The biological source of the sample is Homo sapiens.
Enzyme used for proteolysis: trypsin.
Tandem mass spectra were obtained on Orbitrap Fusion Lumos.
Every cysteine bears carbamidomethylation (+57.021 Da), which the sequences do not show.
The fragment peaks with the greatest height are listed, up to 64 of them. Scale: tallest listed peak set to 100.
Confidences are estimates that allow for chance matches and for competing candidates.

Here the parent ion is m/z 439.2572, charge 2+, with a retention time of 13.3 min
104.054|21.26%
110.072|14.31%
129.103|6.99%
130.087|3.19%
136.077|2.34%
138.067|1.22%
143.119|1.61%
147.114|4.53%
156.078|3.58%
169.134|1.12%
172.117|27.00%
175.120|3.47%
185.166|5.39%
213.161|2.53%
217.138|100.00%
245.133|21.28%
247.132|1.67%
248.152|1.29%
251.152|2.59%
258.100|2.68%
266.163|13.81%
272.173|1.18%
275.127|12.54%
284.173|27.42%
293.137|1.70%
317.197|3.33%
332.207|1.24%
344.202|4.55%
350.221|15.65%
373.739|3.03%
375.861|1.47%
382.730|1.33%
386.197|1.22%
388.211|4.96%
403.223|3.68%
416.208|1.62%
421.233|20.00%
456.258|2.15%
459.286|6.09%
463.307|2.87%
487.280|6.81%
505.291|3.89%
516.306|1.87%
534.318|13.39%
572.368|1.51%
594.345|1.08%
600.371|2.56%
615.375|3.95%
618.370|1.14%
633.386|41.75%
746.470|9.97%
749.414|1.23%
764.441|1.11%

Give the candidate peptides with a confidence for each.
MIVIHHK (confidence 99%)

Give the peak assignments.
M immonium (104.054), H immonium (110.072), y(1)-H2O+ (129.103), y(1)-NH3+ (130.087), y(1)+ (147.114), internal-IV-CO (185.166), internal-IV (213.161), a(2)+ (217.138), b(2)+ (245.133), internal-HH-CO (247.132), internal-IH (251.152), y(2)-H2O+ (266.163), internal-HH (275.127), y(2)+ (284.173), y(5)++ (317.197), b(3)+ (344.202), internal-VIH (350.221), y(6)++ (373.739), internal-IHH (388.211), y(3)-H2O+ (403.223), y(3)+ (421.233), internal-IVIH (463.307), internal-VIHH (487.280), y(4)-H2O+ (516.306), y(4)+ (534.318), b(5)+ (594.345), y(5)+ (633.386), y(6)+ (746.470)

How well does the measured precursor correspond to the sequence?
The theoretical m/z is 439.2575, which gives an error of -0.6 ppm.

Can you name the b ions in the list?
b2, b3 and b5.